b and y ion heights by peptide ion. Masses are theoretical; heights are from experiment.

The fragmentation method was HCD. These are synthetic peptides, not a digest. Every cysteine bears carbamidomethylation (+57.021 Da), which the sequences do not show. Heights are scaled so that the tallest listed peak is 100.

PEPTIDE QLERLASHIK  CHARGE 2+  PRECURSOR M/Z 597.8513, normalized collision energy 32
147.113 = 55 [y1]
242.150 = 6 [b2]
260.197 = 39 [y2]
397.256 = 6 [y3]
468.257 = 100 [b8++]
484.288 = 6 [y4]
524.799 = 35 [b9++]
527.294 = 4 [b4]
668.409 = 4 [y6]
711.415 = 12 [b6]
798.447 = 54 [b7]
824.510 = 3 [y7]
935.506 = 70 [b8]
1048.590 = 14 [b9]

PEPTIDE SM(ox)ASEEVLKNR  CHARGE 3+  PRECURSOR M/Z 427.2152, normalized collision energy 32
175.119 = 22 [y1]
209.132 = 3 [y3++]
235.075 = 22 [b2]
265.674 = 12 [y4++]
289.162 = 31 [y2]
306.112 = 5 [b3]
315.208 = 11 [y5++]
379.730 = 15 [y6++]
393.144 = 1 [b4]
417.257 = 81 [y3]
444.251 = 16 [y7++]
487.767 = 56 [y8++]
522.186 = 1 [b5]
523.285 = 70 [y9++]
530.341 = 100 [y4]
596.803 = 3 [y10++]
629.409 = 47 [y5]
651.229 = 2 [b6]
758.452 = 37 [y6]
887.495 = 17 [y7]
974.527 = 8 [y8]

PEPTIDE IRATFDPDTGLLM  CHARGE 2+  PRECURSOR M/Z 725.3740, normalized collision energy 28
150.058 = 27 [y1]
263.142 = 99 [y2]
270.192 = 3 [b2]
341.230 = 1 [b3]
352.690 = 1 [b6++]
376.226 = 2 [y3]
401.216 = 1 [b7++]
433.248 = 2 [y4]
442.277 = 2 [b4]
458.730 = 2 [b8++]
509.254 = 10 [b9++]
534.296 = 4 [y5]
537.764 = 48 [b10++]
589.346 = 6 [b5]
594.306 = 57 [b11++]
650.848 = 22 [b12++]
704.373 = 48 [b6]
746.375 = 8 [y7]
801.425 = 1 [b7]
861.402 = 1 [y8]
916.452 = 13 [b8]
1017.500 = 8 [b9]
1074.521 = 70 [b10]
1187.605 = 100 [b11]
1300.690 = 8 [b12]

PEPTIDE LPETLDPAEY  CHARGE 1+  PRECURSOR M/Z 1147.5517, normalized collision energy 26
182.081 = 1 [y1]
211.144 = 2 [b2]
311.124 = 2 [y2]
340.187 = 4 [b3]
382.161 = 1 [y3]
441.234 = 10 [b4]
479.214 = 30 [y4]
554.318 = 11 [b5]
594.241 = 10 [y5]
669.345 = 100 [b6]
707.325 = 2 [y6]
766.398 = 1 [b7]
808.372 = 3 [y7]
837.435 = 9 [b8]
937.415 = 1 [y8]
966.478 = 20 [b9]
1034.468 = 5 [y9]

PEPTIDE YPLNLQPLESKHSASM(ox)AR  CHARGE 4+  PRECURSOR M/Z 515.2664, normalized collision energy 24
175.119 = 1 [y1]
261.123 = 3 [b2]
330.831 = 1 [y9+++]
388.179 = 2 [y7++]
443.891 = 37 [y12+++]
488.250 = 13 [b4]
495.743 = 5 [y9++]
503.268 = 3 [b13+++]
526.947 = 3 [b14+++]
560.264 = 24 [y10++]
562.286 = 3 [y15+++]
599.981 = 8 [y16+++]
601.334 = 12 [b5]
616.806 = 8 [y11++]
632.332 = 14 [y17+++]
638.293 = 2 [y6]
665.333 = 100 [y12++]
729.393 = 16 [b6]
775.352 = 3 [y7]

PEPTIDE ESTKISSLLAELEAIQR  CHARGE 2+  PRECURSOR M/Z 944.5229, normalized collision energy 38
175.119 = 25 [y1]
217.082 = 4 [b2]
303.178 = 7 [y2]
318.130 = 3 [b3]
416.262 = 6 [y3]
446.225 = 6 [b4]
487.299 = 32 [y4]
559.309 = 20 [b5]
616.341 = 10 [y5]
646.341 = 4 [b6]
729.425 = 24 [y6]
733.373 = 1 [b7]
785.962 = 1 [y14++]
846.457 = 1 [b8]
858.468 = 18 [y7]
929.505 = 50 [y8]
1042.589 = 50 [y9]
1155.673 = 20 [y10]
1242.705 = 34 [y11]
1329.737 = 100 [y12]
1442.821 = 34 [y13]

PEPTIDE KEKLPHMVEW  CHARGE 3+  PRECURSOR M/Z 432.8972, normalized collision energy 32
205.097 = 100 [y1]
258.145 = 13 [b2]
367.221 = 57 [b6++]
432.742 = 79 [b7++]
482.276 = 37 [b8++]
499.324 = 18 [b4]
546.797 = 18 [b9++]
733.436 = 14 [b6]
864.476 = 7 [b7]

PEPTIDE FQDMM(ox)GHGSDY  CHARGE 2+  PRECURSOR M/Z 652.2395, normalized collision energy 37
182.081 = 67 [y1]
276.134 = 74 [b2]
297.108 = 33 [y2]
318.125 = 4 [y6++]
384.140 = 3 [y3]
391.161 = 58 [b3]
391.642 = 3 [y7++]
441.162 = 11 [y4]
578.221 = 100 [y5]
635.242 = 85 [y6]
782.277 = 19 [y7]
863.317 = 4 [b7]
913.318 = 13 [y8]
1028.345 = 24 [y9]

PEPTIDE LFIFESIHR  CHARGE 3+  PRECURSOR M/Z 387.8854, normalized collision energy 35
175.119 = 56 [y1]
261.160 = 34 [b2]
312.178 = 22 [y2]
394.706 = 12 [y6++]
425.262 = 8 [y3]
512.294 = 72 [y4]
641.337 = 76 [y5]
788.405 = 100 [y6]
901.489 = 6 [y7]

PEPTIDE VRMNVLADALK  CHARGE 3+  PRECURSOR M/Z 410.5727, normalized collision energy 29
147.113 = 21 [y1]
251.134 = 4 [b4++]
256.177 = 5 [b2]
260.197 = 14 [y2]
300.668 = 3 [b5++]
315.695 = 3 [y6++]
331.234 = 18 [y3]
387.217 = 4 [b3]
446.261 = 21 [y4]
501.260 = 100 [b4]
517.298 = 95 [y5]
600.329 = 97 [b5]
630.382 = 42 [y6]
713.413 = 6 [b6]

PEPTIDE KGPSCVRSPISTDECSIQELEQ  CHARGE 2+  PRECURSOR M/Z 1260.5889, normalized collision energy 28
147.076 = 10 [y1]
276.119 = 5 [y2]
370.208 = 1 [b4]
389.203 = 7 [y3]
518.246 = 5 [y4]
530.239 = 2 [b5]
629.308 = 5 [b6]
646.304 = 16 [y5]
693.346 = 2 [b13++]
757.867 = 2 [b14++]
759.388 = 2 [y6]
785.409 = 8 [b7]
837.882 = 4 [b15++]
846.420 = 3 [y7]
881.398 = 11 [b16++]
937.940 = 19 [b17++]
946.439 = 8 [y16++]
1001.970 = 47 [b18++]
1006.451 = 3 [y8]
1066.491 = 76 [b19++]
1082.578 = 17 [b10]
1123.033 = 71 [b20++]
1135.494 = 5 [y9]
1168.031 = 10 [y20++]
1187.554 = 100 [b21++]
1196.541 = 22 [y21++]
1270.657 = 2 [b12]
1385.684 = 11 [b13]
1514.727 = 2 [b14]

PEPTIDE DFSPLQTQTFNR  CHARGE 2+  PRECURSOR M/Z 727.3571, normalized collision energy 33
175.119 = 15 [y1]
263.103 = 60 [b2]
289.162 = 13 [y2]
350.135 = 18 [b3]
436.230 = 18 [y3]
447.187 = 6 [b4]
447.725 = 5 [y7++]
504.267 = 3 [y8++]
537.278 = 35 [y4]
552.793 = 84 [y9++]
560.271 = 4 [b5]
596.309 = 34 [y10++]
665.337 = 34 [y5]
688.330 = 1 [b6]
766.384 = 100 [y6]
789.378 = 1 [b7]
894.443 = 96 [y7]
1007.527 = 35 [y8]
1018.484 = 1 [b9]
1104.580 = 89 [y9]
1191.612 = 21 [y10]

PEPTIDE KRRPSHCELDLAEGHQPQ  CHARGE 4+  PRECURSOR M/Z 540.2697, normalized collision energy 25
147.076 = 21 [y1]
244.129 = 6 [y2]
348.159 = 5 [y6++]
351.179 = 2 [b8+++]
372.188 = 2 [y3]
383.678 = 11 [y7++]
388.873 = 2 [b9+++]
427.216 = 36 [b10+++]
440.220 = 3 [y8++]
464.910 = 24 [b11+++]
488.589 = 34 [b12+++]
526.264 = 7 [b8++]
531.604 = 19 [b13+++]
566.268 = 14 [y5]
582.806 = 7 [b9++]
596.297 = 3 [b15+++]
638.983 = 50 [b16+++]
640.320 = 100 [b10++]
671.334 = 6 [b17+++]
695.311 = 25 [y6]
696.862 = 93 [b11++]
732.380 = 32 [b12++]
766.348 = 11 [y7]
767.341 = 3 [y13++]

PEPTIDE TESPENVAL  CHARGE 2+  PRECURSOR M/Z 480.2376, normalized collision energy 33
132.102 = 100 [y1]
203.139 = 45 [y2]
231.098 = 14 [b2]
318.130 = 5 [b3]
544.225 = 16 [b5]
658.268 = 41 [b6]
757.336 = 6 [b7]